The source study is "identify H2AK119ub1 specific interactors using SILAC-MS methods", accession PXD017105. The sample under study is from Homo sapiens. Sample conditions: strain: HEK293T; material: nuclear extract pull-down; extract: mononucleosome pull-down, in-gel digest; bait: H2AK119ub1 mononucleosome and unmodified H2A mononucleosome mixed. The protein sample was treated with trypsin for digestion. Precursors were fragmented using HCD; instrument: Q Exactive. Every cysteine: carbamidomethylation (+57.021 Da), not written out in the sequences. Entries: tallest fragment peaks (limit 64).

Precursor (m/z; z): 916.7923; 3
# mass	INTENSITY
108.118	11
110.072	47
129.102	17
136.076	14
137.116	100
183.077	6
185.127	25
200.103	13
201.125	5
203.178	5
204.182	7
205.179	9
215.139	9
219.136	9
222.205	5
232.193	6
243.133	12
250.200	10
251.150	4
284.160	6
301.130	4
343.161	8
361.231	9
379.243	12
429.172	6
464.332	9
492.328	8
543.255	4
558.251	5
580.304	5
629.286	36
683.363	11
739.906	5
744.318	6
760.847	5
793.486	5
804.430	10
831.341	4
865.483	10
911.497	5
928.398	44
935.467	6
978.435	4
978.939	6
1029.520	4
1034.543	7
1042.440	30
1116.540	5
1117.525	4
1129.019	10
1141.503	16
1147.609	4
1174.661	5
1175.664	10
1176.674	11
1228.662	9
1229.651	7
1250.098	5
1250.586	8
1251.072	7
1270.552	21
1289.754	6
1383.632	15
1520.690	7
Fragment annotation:
- y1, 185.127
- y5, 558.251
- y6, 629.286
- y7, 744.318
- y8, 831.341
- y9, 928.398
- y10, 1042.440
- y11, 1141.503
- y12, 1270.552
- y13, 1383.632
- y14, 1520.690
- y14++, 760.847
- y18++, 978.435
- y21++, 1129.019
- y23++, 1250.098
- b2, 250.200
- b3, 379.243
- b4, 492.328
- b7, 793.486
- b11, 1228.662
- b12++, 683.363
- b13++, 739.906
- b14++, 804.430
- b2-H2O, 232.193
- b3-H2O, 361.231
- a2, 222.205
- a4, 464.332
- internal TI, 215.139
- internal IE, 243.133
- internal HL, 251.150
- internal YH, 301.130
- internal EVN, 343.161
- internal YHLE, 543.255
- immonium H, 110.072
- immonium Y, 136.076
- y18++ isotope, 978.939
Candidates, best first:
- K(+8)IEISTIASNYHLEVNPSDAGNSDR(+10) [0.99]
Modified residues: a heavy SILAC label on K1 and a heavy SILAC label on R25
Elemental formula: C103[13C]12H184N28[15N]6O43
Calculated monoisotopic mass: 2747.3481 Da
Mass error: +2.5 ppm
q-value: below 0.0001
From protein: Replication factor C subunit 3 (RFC3, P40938)
Species: Homo sapiens
Order taken from the database: K1-I2, S5-I7, A8-Y11, G21-D24